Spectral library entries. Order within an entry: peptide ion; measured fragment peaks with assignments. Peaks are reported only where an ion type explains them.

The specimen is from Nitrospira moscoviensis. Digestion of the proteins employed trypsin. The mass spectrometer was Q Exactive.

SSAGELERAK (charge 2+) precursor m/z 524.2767
84.045	9% "immonium E-H2O"
84.082	26% "immonium K-NH3"
86.097	12% "immonium L/I"
101.071	11% "AG-CO internal"
102.056	42% "immonium E"
129.066	49% "AG internal"
129.103	31% "y1-H2O"
130.087	16% "y1-NH3"
131.082	23% "SA-CO internal"
141.066	6% "SA-H2O internal"
147.077	90% "a2"
147.113	26% "y1"
157.061	77% "b2-H2O"
159.077	21% "SA internal"
175.072	76% "b2"
187.072	18% "GE internal"
200.140	7% "y2-H2O"
216.099	7% "SAG internal"
218.150	15% "y2"
228.098	65% "b3-H2O"
246.109	7% "b3"
258.109	19% "AGE internal"
285.120	6% "b4-H2O"
303.131	12% "b4"
308.693	6% "y5++"
374.252	26% "y3"
401.726	27% "y7++"
437.243	25% "y8++"
480.759	11% "y9++"
485.288	5% "y4-H2O"
486.265	5% "y4-NH3"
503.294	39% "y4"
616.379	69% "y5"
745.416	26% "y6"
802.443	100% "y7"
856.455	5% "y8-NH3"
873.480	51% "y8"
How sure: very strong, 99%

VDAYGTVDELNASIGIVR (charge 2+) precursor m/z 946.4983
136.076	100% "immonium Y"
158.092	12% "y1-NH3"
159.076	13% "GT internal"
173.128	14% "TV-CO internal"
175.120	59% "y1"
183.114	10% "TV-H2O internal"
186.088	12% "NA internal"
187.108	17% "a2"
201.124	9% "TV internal"
207.113	25% "AY-CO internal"
215.103	91% "b2"
221.092	8% "YG internal"
235.108	13% "AY internal"
258.144	11% "a3"
274.188	19% "y2"
286.140	84% "b3"
292.131	8% "AYG internal"
350.136	12% "DAY internal"
407.159	8% "DAYG internal"
421.210	12% "YGTV internal"
444.294	35% "y4"
589.265	15% "b6-H2O"
644.411	29% "y6"
715.449	21% "y7"
829.492	55% "y8"
942.579	38% "y9"
1054.594	9% "y10-NH3"
1071.618	43% "y10"
1186.645	91% "y11"
1285.711	48% "y12"
1386.765	31% "y13"
1425.771	10% "y14-H2O"
1443.780	54% "y14"
How sure: very strong, 99%

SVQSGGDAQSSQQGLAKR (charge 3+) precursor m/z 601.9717
159.113	100% "a2"
175.120	20% "y1"
187.108	19% "b2"
198.087	4% "QS-H2O internal"
216.098	6% "QS internal"
230.079	6% "GGD internal"
301.115	7% "GGDA internal"
303.214	9% "y2"
374.250	12% "y3"
544.360	16% "y5"
587.321	7% "y11++"
672.419	14% "y6"
800.482	5% "y7"
887.510	14% "y8"
974.542	23% "y9"
1102.601	6% "y10"
How sure: very strong, 99%

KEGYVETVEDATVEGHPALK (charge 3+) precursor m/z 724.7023
159.077	4% "EG-CO internal"
169.098	16% "PA internal"
173.129	28% "TV-CO internal"
187.072	5% "EG internal"
201.124	22% "TV internal"
227.067	9% "ED-H2O internal"
229.119	16% "VE internal"
240.134	10% "b2-H2O"
245.077	8% "ED internal"
258.145	8% "b2"
260.197	16% "y2"
282.182	13% "PAL internal"
312.156	9% "VET-H2O internal"
320.161	4% "GYV internal"
324.131	10% "EGH internal"
330.167	7% "VET internal"
331.235	8% "y3"
344.145	8% "VED internal"
350.136	8% "EGY internal"
363.179	6% "GHPA internal"
423.198	5% "VEGH internal"
428.288	100% "y4"
449.205	5% "EGYV internal"
476.264	7% "y9++"
478.230	8% "b4"
549.304	7% "a5"
565.348	7% "y5"
577.300	22% "b5"
622.368	36% "y6"
706.342	22% "b6"
733.400	12% "y7-H2O"
751.411	53% "y7"
789.378	23% "b7-H2O"
807.389	33% "b7"
850.480	33% "y8"
888.448	7% "b8-H2O"
906.458	19% "b8"
951.528	26% "y9"
1022.568	8% "y10"
1035.499	8% "b9"
1137.588	10% "y11"
1150.523	19% "b10"
1221.566	8% "b11"
1266.635	10% "y12"
1304.597	10% "b12-H2O"
1322.612	5% "b12"
How sure: very strong, 99%

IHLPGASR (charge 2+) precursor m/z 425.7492
70.066	88% "immonium P"
86.097	92% "immonium L/I"
110.072	55% "immonium H"
112.088	5% "immonium R-NH3"
155.082	7% "PG internal"
158.093	6% "y1-NH3"
175.119	26% "y1"
223.156	32% "a2"
226.119	6% "PGA internal"
251.151	100% "b2"
364.235	23% "b3"
369.207	6% "y7++"
390.211	5% "y4"
470.237	7% "y5-NH3"
487.263	76% "y5"
600.346	20% "y6"
How sure: very strong, 99%

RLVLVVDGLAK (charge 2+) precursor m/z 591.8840
84.082	46% "immonium K-NH3"
86.097	100% "immonium L/I"
101.108	5% "immonium K"
112.088	5% "immonium R-NH3"
129.103	85% "y1-H2O"
130.087	33% "y1-NH3"
143.118	4% "GL-CO internal"
147.113	42% "y1"
171.114	5% "GL internal"
200.140	9% "y2-H2O"
201.124	9% "y2-NH3"
215.103	5% "VD internal"
218.150	41% "y2"
242.151	3% "GLA internal"
286.140	3% "DGL internal"
331.235	4% "y3"
388.255	15% "y4"
482.345	4% "b4"
503.283	4% "y5"
581.415	14% "b5"
583.373	3% "parent-NH3++"
602.346	4% "y6"
680.481	4% "b6"
795.509	21% "b7"
852.532	28% "b8"
937.621	13% "a9"
965.619	10% "b9"
1008.659	7% "a10"
1036.653	8% "b10"
How sure: very strong, 99%